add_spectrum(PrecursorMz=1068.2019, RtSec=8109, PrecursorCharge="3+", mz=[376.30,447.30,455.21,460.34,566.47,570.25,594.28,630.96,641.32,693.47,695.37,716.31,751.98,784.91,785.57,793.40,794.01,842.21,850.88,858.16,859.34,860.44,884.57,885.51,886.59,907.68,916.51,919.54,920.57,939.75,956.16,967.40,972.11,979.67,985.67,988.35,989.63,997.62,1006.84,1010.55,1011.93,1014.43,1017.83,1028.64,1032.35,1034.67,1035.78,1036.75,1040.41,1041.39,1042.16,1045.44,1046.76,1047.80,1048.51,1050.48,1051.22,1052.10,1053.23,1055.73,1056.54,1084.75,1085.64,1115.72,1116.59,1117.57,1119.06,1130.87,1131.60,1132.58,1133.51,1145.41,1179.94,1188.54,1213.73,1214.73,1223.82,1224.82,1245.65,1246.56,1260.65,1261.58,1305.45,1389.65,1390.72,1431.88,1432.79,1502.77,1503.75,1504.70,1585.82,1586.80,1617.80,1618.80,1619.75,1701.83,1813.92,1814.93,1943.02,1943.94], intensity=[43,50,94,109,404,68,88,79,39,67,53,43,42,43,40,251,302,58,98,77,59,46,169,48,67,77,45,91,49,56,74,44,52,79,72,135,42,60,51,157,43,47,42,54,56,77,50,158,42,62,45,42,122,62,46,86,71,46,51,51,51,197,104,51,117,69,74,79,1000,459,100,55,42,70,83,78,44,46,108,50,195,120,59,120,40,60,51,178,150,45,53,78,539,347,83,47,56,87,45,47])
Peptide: [TMT6plex]-VWGNVVTVEW[Dioxidation]ADPVEEPDPEVM[Oxidation]AK[TMT6plex], probability 75%; else [TMT6plex]-VW[Dioxidation]GNVVTVEWADPVEEPDPEVM[Oxidation]AK[TMT6plex], probability 5%
Too few site-determining ions to place the modification firmly.
Observed mass: 3201.584 Da
Fragment annotation for the first candidate: 376.30 y1 | 447.30 y2 | 460.34 y6++ | 566.47 y8++ | 594.28 y3 | 630.96 y9++ | 693.47 y4 | 695.37 y10++ | 785.57 b5 | 793.40 y12++ | 850.88 y13++ | 884.57 b6 | 885.51 b6 iso1 | 886.59 y14++ | 907.68 b14++ | 919.54 y6 | 920.57 y6 iso1 | 972.11 b15++ | 985.67 b7 | 1034.67 y7 | 1035.78 y7 iso1 | 1036.75 b16++ | 1084.75 b8 | 1085.64 b8 iso1 | 1131.60 y8 | 1132.58 y8 iso1 | 1213.73 b9 | 1214.73 b9 iso1 | 1260.65 y9 | 1261.58 y9 iso1 | 1389.65 y10 | 1390.72 y10 iso1 | 1431.88 b10 | 1432.79 b10 iso1 | 1502.77 b11 | 1503.75 b11 iso1 | 1585.82 y12 | 1617.80 b12 | 1618.80 b12 iso1 | 1813.92 b14 | 1943.02 b15 | 1943.94 b15 iso1

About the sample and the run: Taxon: Homo sapiens. The digesting enzyme was trypsin. Spectra from Orbitrap Fusion Lumos, fragmentation method CID. The fragment scans are low resolution (about ±0.5 m/z).